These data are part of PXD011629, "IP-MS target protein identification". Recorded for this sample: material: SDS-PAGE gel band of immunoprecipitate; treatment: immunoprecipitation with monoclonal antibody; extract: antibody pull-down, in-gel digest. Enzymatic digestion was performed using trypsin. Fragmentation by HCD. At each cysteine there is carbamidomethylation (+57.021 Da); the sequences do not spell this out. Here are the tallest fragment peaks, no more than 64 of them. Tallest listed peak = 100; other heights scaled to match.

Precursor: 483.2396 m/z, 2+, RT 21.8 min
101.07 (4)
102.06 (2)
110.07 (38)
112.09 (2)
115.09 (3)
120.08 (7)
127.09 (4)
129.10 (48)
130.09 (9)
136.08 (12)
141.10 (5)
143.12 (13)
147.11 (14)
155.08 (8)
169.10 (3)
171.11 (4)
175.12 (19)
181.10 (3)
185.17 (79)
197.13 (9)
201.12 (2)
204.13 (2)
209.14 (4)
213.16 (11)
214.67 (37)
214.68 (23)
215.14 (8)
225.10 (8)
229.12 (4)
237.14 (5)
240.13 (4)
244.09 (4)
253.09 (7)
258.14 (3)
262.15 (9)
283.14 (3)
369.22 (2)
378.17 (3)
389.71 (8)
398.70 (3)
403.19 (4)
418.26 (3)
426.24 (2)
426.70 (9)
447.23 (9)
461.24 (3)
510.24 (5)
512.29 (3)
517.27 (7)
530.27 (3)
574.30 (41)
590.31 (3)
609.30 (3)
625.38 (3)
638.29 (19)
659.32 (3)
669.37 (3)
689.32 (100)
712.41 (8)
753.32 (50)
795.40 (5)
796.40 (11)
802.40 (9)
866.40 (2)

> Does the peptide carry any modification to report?
Yes. Modification list: oxidation on M7.

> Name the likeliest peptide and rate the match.
VIDGATM[Oxidation]SR
Estimated confidence: 0.99
Competing matches: n/a

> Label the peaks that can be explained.
ion	m/z
Imm-R-NH3	112.09
y1	175.12
a2	185.17
b2	213.16
internal DGA	244.09
y2	262.15
y4	510.24
y5-CH4SO	517.27
y6-CH4SO	574.30
y6	638.29
y7-CH4SO	689.32
y7	753.32
y8-CH4SO	802.40
y8	866.40

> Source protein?
Lipoamide acyltransferase component of branched-chain alpha-keto acid dehydrogenase complex, mitochondrial (DBT, P11182, Homo sapiens), residues 454 to 462.

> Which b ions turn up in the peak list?
b2.

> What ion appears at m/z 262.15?
The signal at m/z 262.15 is annotated y2: the last 2 residues (SR), charge 1+.